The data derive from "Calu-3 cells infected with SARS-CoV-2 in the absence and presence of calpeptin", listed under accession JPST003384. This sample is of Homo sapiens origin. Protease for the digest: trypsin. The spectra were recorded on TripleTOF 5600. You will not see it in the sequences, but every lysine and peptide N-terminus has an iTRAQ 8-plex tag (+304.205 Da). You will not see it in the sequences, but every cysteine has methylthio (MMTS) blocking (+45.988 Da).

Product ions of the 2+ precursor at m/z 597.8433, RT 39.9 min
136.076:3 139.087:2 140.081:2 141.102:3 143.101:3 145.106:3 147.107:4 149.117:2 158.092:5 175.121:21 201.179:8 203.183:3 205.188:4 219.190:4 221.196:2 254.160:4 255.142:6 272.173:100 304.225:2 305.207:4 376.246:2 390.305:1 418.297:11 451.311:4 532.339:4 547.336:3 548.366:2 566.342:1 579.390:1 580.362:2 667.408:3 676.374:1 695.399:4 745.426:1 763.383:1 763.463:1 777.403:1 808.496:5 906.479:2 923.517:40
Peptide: LNYLDPR [very high]
Modifications: only the fixed ones
Error: +0.8 ppm
Matched intensity: 77%
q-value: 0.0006
Order not shown by the fragments: none
Peak annotations: y(1) +R = 175.121 | y(2) +P = 272.173 | y(6) = 777.403 | b(1) +L = 418.297 | b(2) +N = 532.339 | b(3) +Y = 695.399 | b(4) +L = 808.496 | b(5) +D = 923.517 | y(1)-NH3 = 158.092 | y(2)-H2O = 254.160 | y(2)-NH3 = 255.142 | b(5)-NH3 = 906.479 | a(1) = 390.305 | a(3) = 667.408 | immonium Y = 136.076